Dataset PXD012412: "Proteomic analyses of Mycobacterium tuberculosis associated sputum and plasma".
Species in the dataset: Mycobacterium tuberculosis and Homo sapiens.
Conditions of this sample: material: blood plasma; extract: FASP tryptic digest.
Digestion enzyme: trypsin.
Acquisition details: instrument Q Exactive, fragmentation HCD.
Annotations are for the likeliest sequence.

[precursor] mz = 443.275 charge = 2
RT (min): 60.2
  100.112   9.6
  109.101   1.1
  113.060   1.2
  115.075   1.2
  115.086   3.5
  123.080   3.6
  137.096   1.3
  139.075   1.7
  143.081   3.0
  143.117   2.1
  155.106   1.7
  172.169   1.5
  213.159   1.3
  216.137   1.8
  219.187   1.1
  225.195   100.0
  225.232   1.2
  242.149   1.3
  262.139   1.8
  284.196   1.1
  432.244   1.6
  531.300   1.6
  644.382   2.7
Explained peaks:
115.086 → a1
143.081 → b1
242.149 → b2
262.139 → y2
432.244 → y4
First choice: (+43.01)-VVLVAVDK
Match probability: 0.40
Precursor neutral mass: 884.535 Da